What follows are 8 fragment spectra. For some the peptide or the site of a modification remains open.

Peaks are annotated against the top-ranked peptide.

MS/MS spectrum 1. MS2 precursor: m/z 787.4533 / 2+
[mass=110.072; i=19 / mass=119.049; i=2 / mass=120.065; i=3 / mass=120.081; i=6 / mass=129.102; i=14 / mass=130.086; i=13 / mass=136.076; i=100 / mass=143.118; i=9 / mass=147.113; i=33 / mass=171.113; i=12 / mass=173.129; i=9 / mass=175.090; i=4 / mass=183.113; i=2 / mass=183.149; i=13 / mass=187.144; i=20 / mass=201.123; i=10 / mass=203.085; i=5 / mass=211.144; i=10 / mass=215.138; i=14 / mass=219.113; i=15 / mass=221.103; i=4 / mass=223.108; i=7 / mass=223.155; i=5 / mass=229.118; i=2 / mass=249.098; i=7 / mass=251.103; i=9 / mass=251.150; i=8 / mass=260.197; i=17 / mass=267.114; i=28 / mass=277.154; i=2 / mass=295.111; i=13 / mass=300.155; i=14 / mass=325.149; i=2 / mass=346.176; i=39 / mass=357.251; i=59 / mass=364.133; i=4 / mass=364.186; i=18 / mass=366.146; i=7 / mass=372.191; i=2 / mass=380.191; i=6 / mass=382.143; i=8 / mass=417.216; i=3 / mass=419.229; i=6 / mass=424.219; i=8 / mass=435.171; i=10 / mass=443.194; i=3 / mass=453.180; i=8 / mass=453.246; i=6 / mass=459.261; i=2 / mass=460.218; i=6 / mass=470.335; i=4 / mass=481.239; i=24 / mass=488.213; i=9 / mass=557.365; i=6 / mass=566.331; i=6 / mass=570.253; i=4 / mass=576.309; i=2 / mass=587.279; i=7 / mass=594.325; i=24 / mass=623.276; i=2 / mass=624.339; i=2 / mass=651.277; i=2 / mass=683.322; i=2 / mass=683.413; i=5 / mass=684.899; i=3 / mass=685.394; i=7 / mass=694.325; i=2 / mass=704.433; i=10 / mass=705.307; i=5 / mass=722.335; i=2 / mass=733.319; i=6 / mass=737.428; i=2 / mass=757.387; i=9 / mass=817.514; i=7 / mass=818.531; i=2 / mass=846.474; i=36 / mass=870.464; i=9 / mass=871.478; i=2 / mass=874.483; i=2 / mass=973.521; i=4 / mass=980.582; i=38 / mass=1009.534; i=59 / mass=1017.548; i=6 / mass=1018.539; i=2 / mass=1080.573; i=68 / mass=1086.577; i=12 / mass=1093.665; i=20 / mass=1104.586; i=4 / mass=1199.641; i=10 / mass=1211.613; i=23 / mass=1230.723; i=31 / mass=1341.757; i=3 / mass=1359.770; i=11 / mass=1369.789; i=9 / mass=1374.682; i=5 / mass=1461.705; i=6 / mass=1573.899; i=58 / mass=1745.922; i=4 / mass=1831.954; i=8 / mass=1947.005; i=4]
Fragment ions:
- y1 +K, 147.113
- y2 +I, 260.197
- y3 +P, 357.251
- y4 +L, 470.335
- y5 +S, 557.365
- y6 +F, 704.433
- y7 +L, 817.514
- y8 +Y, 980.582
- y9 +I, 1093.665
- y10 +H, 1230.723
- y11 +E, 1359.770
- b2 +TL, 215.138
- b4 +EH, 481.239
- b5 +I, 594.325
- b6 +Y, 757.387
- b7 +L, 870.464
- b8 +F, 1017.548
- y1-H2O, 129.102
- y1-NH3, 130.086
- y11-H2O, 1341.757
- b5-H2O, 576.309
- b10-H2O, 1199.641
- a2, 187.144
- a4, 453.246
- a5, 566.331
- parent, 1573.899
- int. SL-CO, 173.129
- int. SL-H2O, 183.113
- int. LP-CO, 183.149
- int. SL, 201.123
- int. LP, 211.144
- int. HI-CO, 223.155
- int. HI, 251.150
- int. IY, 277.154
- int. LEH, 380.191
- imm. H, 110.072
- imm. F, 120.081
- imm. Y, 136.076
Suggested sequence: TLEHIYLFSLPIK, 0.99
Precursor mass error: +0.3 ppm | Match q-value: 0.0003 | Source protein: Small ribosomal subunit protein uS5 (NEMVEDRAFT_v1g178799, A7RJJ7) | Observed mass: 1572.892 Da

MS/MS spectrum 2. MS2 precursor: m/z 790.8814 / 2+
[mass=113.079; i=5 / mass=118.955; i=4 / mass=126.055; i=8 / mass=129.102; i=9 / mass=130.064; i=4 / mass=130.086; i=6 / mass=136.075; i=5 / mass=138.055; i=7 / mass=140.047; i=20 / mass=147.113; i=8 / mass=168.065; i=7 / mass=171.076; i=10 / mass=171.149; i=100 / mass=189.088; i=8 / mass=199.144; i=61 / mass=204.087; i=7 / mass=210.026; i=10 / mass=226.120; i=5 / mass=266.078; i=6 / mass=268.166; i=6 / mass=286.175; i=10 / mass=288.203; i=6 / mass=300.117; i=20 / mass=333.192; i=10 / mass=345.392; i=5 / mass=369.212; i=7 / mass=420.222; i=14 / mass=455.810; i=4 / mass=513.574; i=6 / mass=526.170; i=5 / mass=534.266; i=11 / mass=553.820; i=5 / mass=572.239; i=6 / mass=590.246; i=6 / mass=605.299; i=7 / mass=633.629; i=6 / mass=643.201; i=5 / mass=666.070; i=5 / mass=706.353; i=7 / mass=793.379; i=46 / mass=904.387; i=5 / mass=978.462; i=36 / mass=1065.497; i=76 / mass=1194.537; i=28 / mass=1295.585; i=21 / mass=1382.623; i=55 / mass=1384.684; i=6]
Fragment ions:
- y1 +K, 147.113
- y2 +W, 333.192
- y3 +S, 420.222
- y4 +N, 534.266
- y5 +A, 605.299
- y6 +T, 706.353
- y7 +S, 793.379
- y9 +GQ, 978.462
- y10 +S, 1065.497
- y11 +E, 1194.537
- y12 +T, 1295.585
- y13 +S, 1382.623
- b2 +VV, 199.144
- b3 +S, 286.175
- y1-H2O, 129.102
- y1-NH3, 130.086
- b3-H2O, 268.166
- b4-H2O, 369.212
- a2, 171.149
- int. ST-H2O, 171.076
- int. ST, 189.088
Suggested sequence: VVSTESGQSTANSWK, 0.99
Precursor mass error: +0.3 ppm | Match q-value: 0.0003 | Source protein: Small monomeric GTPase (NEMVEDRAFT_v1g236736, A7RY50) | Observed mass: 1579.748 Da

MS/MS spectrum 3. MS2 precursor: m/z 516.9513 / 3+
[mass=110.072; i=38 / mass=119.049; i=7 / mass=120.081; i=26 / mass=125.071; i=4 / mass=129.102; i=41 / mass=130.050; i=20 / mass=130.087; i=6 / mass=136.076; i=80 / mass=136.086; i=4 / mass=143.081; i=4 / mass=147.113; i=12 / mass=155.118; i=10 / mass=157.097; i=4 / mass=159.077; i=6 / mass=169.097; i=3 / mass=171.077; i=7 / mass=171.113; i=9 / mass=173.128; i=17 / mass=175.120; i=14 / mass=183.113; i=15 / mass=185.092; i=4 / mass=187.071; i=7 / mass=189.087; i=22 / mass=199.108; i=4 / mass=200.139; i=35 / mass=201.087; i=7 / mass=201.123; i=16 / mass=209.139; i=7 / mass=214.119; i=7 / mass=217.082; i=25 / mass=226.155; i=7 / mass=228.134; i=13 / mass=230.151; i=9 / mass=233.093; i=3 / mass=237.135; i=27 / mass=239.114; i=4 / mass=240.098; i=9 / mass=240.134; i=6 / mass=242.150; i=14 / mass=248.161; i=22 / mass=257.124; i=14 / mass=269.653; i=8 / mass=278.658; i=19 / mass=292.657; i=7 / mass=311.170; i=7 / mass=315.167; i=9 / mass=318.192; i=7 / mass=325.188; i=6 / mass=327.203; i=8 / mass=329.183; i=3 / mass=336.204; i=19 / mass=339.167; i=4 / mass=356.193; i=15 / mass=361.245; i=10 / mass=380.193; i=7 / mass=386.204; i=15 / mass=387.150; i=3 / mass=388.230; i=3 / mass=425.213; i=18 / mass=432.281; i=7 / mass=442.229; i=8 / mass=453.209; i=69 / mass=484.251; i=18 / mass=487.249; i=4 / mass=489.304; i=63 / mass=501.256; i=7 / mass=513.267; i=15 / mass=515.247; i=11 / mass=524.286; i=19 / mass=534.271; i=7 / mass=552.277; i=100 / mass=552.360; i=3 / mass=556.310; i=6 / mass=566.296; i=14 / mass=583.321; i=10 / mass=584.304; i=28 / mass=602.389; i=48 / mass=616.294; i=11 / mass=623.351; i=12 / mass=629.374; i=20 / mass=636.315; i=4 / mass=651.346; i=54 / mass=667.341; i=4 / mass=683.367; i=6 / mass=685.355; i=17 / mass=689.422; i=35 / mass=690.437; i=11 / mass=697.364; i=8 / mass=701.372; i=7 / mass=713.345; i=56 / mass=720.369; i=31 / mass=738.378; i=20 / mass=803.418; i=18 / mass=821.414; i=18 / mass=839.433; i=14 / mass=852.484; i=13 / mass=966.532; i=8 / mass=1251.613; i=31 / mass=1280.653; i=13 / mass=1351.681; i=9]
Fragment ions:
- y1 +K, 147.113
- y2 +T, 248.161
- y3 +L, 361.245
- y4 +A, 432.281
- y5 +G, 489.304
- y6 +I, 602.389
- y7 +S, 689.422
- y8 +Y, 852.484
- y9 +N, 966.532
- b2 +NL, 228.134
- b3 +Q, 356.193
- b4 +Q, 484.251
- b5 +V, 583.321
- b6 +N, 697.364
- y1-H2O, 129.102
- y1-NH3, 130.087
- y2-H2O, 230.151
- b3-NH3, 339.167
- b5-NH3, 566.296
- a2, 200.139
- int. IGA, 242.150
- int. SIGA, 329.183
- imm. Y, 136.076
Suggested sequence: NLQQVNYSIGALTK, 0.99
Precursor mass error: +0.8 ppm | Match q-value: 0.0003 | Observed mass: 1547.832 Da

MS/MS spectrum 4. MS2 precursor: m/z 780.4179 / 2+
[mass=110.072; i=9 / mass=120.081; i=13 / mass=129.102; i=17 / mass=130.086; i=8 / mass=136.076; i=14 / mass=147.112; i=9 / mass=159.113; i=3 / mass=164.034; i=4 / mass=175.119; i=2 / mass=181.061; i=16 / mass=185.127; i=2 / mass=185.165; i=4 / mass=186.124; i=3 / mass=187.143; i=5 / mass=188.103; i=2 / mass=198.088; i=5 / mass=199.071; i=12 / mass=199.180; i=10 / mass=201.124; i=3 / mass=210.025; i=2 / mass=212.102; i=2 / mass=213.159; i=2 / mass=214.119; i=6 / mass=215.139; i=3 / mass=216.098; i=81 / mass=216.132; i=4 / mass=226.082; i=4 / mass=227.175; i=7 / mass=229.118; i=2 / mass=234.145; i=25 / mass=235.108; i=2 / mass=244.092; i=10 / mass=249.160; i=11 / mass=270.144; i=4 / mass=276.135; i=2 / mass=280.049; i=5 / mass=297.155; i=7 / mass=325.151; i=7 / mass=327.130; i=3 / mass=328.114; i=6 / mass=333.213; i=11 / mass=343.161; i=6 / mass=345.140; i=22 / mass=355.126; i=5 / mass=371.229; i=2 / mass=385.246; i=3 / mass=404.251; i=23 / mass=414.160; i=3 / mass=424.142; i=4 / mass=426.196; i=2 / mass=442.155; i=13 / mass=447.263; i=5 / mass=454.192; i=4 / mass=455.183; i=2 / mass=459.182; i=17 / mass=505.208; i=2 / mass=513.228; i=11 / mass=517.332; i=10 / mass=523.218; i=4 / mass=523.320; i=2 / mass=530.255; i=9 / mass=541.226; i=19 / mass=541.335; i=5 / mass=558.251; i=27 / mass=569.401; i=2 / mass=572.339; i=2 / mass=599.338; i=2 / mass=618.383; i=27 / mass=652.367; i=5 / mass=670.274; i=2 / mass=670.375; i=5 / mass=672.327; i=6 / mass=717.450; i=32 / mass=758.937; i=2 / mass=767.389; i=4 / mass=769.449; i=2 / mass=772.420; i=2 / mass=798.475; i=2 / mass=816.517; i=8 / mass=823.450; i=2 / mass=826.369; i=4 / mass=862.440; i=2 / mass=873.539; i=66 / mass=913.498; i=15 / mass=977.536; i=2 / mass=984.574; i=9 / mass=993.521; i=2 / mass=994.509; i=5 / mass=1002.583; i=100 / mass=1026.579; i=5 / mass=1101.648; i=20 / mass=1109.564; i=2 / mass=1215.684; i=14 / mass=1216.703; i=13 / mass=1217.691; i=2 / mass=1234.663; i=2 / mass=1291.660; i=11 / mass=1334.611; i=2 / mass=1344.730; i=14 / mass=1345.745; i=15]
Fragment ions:
- y1 +K, 147.112
- y2 +S, 234.145
- y3 +V, 333.213
- y4 +A, 404.251
- y5 +L, 517.332
- y6 +T, 618.383
- y7 +V, 717.450
- y8 +V, 816.517
- y9 +G, 873.539
- y10 +E, 1002.583
- y11 +V, 1101.648
- y12 +N, 1215.684
- y13 +E, 1344.730
- b2 +SQ, 216.098
- b3 +E, 345.140
- b4 +N, 459.182
- b5 +V, 558.251
- y1-H2O, 129.102
- y1-NH3, 130.086
- y2-H2O, 216.132
- y10-H2O, 984.574
- b2-H2O, 198.088
- b2-NH3, 199.071
- b3-H2O, 327.130
- b3-NH3, 328.114
- b4-NH3, 442.155
- b5-NH3, 541.226
- b6-NH3, 670.274
- a2, 188.103
- a5, 530.255
- int. LA, 185.127
- int. NV-CO, 186.124
- int. TL-CO, 187.143
- int. VT, 201.124
- int. NV, 214.119
- int. TL, 215.139
- int. EN-H2O, 226.082
- int. VE, 229.118
- int. EN, 244.092
- int. ENV-H2O, 325.151
- int. ENV, 343.161
- int. LAVS, 371.229
- int. VTLA, 385.246
Suggested sequence: SQENVEGVVTLAVSK, 0.99
Precursor mass error: +0.6 ppm | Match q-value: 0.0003 | Source protein: Argininosuccinate synthase (NEMVEDRAFT_v1g173898, A7SSL8) | Observed mass: 1558.821 Da

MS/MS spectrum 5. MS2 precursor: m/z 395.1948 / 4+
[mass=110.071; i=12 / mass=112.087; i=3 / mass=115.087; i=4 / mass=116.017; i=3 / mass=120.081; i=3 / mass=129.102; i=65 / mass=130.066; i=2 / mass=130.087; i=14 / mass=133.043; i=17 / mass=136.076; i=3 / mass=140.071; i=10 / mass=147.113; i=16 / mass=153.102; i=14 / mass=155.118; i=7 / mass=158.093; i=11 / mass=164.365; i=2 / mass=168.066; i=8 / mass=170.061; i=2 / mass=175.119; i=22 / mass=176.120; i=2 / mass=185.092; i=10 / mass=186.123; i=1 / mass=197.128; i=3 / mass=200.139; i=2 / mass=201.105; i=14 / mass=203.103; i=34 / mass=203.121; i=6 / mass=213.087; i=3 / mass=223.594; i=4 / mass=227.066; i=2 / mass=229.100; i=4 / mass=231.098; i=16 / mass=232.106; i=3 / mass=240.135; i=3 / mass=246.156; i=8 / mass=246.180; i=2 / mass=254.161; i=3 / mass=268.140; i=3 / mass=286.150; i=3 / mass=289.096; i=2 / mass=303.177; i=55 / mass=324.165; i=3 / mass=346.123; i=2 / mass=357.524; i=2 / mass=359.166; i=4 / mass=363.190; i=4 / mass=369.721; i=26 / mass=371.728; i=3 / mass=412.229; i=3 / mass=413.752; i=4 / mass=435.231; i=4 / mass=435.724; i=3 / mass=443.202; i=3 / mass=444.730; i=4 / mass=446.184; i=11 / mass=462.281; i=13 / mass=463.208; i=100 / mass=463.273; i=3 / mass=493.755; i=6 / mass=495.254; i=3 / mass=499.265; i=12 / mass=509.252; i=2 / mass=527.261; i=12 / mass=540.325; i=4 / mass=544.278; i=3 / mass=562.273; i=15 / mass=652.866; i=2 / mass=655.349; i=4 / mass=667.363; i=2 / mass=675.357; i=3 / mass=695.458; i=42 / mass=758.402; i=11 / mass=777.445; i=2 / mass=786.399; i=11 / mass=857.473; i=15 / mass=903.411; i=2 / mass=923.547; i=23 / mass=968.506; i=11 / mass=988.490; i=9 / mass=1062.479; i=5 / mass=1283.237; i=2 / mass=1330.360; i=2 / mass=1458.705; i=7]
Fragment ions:
- y1 +R, 175.119
- y2 +A, 246.156
- y3 +G, 303.177
- y4 +C(cam), 463.208
- y4 2+, 232.106
- y5 +V, 562.273
- y6 +I, 675.357
- b2 +TE, 231.098
- b3 +D, 346.123
- b8, 903.411
- y1-NH3, 158.093
- y3-NH3, 286.150
- y4-NH3, 446.184
- y4-NH3 2+, 223.594
- y7-H2O, 786.399
- y13-H2O, 1458.705
- b2-H2O, 213.087
- b8-H2O 2+, 443.202
- a2, 203.103
- int. C(cam)GA, 289.096
- imm. R-NH3, 112.087
- imm. C(cam), 133.043
- y1 M+1, 176.120
Suggested sequence: TEDGKDKEIVC(cam)GAR, 0.99
Precursor mass error: -0.9 ppm | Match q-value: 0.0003 | Source protein: Glycerol-3-phosphate dehydrogenase (NEMVEDRAFT_v1g246617, A7SPN7) | Observed mass: 1576.750 Da

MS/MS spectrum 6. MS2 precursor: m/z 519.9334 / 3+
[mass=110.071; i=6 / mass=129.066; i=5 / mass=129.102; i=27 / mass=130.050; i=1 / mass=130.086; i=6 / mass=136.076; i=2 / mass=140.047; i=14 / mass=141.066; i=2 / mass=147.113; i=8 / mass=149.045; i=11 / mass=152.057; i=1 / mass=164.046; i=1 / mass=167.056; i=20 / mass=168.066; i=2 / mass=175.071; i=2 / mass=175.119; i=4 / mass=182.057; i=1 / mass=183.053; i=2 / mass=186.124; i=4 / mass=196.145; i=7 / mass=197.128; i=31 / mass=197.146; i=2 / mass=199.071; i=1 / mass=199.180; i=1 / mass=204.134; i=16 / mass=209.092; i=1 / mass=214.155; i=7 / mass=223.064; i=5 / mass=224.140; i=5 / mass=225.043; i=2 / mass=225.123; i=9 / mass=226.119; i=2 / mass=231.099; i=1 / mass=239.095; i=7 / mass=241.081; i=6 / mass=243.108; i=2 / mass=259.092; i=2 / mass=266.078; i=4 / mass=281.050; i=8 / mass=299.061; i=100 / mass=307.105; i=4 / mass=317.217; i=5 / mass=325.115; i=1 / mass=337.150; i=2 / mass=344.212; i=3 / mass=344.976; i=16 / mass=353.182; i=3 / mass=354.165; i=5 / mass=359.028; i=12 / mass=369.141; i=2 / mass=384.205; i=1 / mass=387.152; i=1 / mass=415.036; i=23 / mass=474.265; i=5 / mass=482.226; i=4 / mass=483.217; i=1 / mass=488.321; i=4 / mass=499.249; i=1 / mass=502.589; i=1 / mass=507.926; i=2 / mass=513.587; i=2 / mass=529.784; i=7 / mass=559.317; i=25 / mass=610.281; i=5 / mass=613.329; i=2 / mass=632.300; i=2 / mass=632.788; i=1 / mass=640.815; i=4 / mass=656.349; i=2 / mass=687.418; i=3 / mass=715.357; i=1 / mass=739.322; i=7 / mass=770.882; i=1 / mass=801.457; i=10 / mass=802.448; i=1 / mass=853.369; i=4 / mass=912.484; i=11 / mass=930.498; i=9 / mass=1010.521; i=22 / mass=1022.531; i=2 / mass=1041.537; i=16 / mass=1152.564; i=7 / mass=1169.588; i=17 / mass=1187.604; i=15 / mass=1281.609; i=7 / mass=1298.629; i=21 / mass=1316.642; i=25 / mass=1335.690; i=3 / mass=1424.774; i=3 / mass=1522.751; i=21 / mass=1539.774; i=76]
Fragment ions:
- y1 +R, 175.119
- y7, 802.448
- y8 +Q, 930.498
- y12 2+, 715.357
- b4, 499.249
- y8-H2O, 912.484
- y9-H2O, 1041.537
- b3-NH3, 353.182
- b4-NH3, 482.226
- b5-H2O, 610.281
- b6-NH3, 739.322
Suggested sequence: QQLEEQQLVTEGR, 0.65; alternatively QLQEEQQLVTEGR, 0.20
Observed mass: 1556.778 Da

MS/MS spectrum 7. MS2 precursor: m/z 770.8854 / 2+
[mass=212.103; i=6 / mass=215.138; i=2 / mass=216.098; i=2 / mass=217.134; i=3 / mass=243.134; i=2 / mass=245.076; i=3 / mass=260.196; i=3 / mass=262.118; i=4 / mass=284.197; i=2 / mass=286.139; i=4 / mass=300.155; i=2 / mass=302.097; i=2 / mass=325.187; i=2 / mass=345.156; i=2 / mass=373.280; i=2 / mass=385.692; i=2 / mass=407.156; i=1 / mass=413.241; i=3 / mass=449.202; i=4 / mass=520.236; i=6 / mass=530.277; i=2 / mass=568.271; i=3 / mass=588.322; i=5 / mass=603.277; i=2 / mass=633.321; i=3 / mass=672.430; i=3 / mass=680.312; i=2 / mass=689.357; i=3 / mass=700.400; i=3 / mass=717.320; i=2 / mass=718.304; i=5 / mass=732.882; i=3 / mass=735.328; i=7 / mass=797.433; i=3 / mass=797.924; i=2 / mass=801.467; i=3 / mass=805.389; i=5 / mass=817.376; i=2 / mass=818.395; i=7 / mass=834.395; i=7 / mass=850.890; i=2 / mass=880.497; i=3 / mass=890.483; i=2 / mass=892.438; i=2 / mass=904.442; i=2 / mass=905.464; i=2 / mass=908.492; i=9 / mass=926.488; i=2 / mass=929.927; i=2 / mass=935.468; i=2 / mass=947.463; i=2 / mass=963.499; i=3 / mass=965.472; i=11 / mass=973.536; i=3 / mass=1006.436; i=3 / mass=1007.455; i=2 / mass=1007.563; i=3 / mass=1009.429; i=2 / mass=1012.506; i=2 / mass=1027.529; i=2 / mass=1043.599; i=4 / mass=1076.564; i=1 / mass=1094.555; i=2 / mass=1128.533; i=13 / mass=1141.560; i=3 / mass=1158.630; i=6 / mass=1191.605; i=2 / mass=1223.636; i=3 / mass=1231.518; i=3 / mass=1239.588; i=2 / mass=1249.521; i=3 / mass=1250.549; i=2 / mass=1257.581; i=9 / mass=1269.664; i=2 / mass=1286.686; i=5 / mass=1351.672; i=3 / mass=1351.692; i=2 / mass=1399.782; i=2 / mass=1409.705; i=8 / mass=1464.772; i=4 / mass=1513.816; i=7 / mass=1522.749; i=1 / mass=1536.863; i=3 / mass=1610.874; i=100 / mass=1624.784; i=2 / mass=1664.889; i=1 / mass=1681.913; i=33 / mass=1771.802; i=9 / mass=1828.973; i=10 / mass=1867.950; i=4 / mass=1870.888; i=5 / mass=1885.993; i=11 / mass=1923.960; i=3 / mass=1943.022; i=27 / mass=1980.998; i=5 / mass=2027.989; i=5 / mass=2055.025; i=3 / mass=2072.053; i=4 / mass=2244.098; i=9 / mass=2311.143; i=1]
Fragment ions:
- y5, 588.322
- y6 +T, 689.357
- y7 +E, 818.395
- y8 +F, 965.472
- y9 +Y, 1128.533
- y10 +E, 1257.581
- b3 +LGI, 284.197
- b4 +E, 413.241
- y8-H2O, 947.463
- y10-H2O, 1239.588
- b7-H2O, 834.395
- b8-H2O, 935.468
Suggested sequence: LGIEYFETPTGWK, 0.90
Precursor mass error: -3.0 ppm | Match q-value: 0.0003 | Source protein: phosphoglucomutase (alpha-D-glucose-1,6-bisphosphate-dependent) (NEMVEDRAFT_v1g235307, A7SDH5) | Observed mass: 1539.756 Da

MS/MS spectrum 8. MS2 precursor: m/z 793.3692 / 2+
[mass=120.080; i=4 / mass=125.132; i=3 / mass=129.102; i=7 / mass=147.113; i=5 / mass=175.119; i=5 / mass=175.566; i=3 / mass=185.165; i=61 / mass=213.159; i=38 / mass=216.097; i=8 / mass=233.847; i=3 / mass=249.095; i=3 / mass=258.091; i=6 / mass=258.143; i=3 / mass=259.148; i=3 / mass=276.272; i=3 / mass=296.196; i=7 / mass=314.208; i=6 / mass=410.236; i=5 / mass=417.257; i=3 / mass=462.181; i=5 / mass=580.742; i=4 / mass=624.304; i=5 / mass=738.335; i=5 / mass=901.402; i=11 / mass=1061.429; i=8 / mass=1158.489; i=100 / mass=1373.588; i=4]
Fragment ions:
- y1 +K, 147.113
- y5, 624.304
- y6 +N, 738.335
- y7 +Y, 901.402
- y8 +C(cam), 1061.429
- y9 +P, 1158.489
- y11 +TN, 1373.588
- b2 +VI, 213.159
- b3 +T, 314.208
- y1-H2O, 129.102
- y2-H2O, 258.143
- b3-H2O, 296.196
- b4-H2O, 410.236
- a2, 185.165
- int. TN, 216.097
- int. PC(cam), 258.091
- imm. F, 120.080
Suggested sequence: VITNPC(cam)YNSNFEK, 0.99
Precursor mass error: -0.2 ppm | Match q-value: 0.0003 | Source protein: Uncharacterized protein (NEMVEDRAFT_v1g236715, A7RX67) | Observed mass: 1584.724 Da

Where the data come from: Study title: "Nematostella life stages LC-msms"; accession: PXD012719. Sample species: Nematostella vectensis. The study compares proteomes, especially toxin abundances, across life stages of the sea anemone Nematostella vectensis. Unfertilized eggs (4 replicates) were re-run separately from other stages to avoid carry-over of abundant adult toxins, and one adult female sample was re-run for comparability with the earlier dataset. Proteolytic enzyme: trypsin. The mass spectrometer used for acquisition was Q Exactive. Processing: isotope clusters collapsed and converted to charge 1; other peaks left as measured.